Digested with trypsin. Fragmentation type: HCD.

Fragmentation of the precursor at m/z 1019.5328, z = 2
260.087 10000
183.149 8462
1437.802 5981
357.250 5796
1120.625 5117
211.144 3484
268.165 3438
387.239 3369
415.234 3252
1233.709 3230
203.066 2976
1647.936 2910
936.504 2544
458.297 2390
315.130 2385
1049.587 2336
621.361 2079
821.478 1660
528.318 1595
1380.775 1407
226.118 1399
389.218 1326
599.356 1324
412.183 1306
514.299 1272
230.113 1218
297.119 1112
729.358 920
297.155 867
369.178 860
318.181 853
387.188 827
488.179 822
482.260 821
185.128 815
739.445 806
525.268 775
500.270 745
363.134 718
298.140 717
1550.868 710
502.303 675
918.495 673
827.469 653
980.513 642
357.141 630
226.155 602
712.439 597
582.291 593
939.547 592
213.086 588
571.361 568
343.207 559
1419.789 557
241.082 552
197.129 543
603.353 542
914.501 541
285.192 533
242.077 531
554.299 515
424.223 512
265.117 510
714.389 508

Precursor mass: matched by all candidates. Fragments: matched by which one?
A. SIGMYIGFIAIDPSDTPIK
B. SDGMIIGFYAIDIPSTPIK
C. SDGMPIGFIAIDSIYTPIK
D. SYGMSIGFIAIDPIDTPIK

Answer: C, SDGMPIGFIAIDSIYTPIK. The number of matched b and y ions is 2 for A, 6 for B, 15 for C and 2 for D.

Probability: 99%
Peak labels:
183.149 → int PI-CO
185.128 → int IA
203.066 → b2
211.144 → int PI
242.077 → b3-H2O
260.087 → b3
265.117 → int YT
268.165 → int PIG
318.181 → int IGF
357.250 → y3
387.188 → int AIDS
389.218 → int GFIA
415.234 → int PIGF
458.297 → y4
488.179 → b5
528.318 → int PIGFI
599.356 → int PIGFIA
603.353 → y5-H2O
621.361 → y5
821.478 → y7
918.495 → y17^2+
936.504 → y8
1049.587 → y9
1120.625 → y10
1233.709 → y11
1380.775 → y12
1419.789 → y13-H2O
1437.802 → y13
1647.936 → y15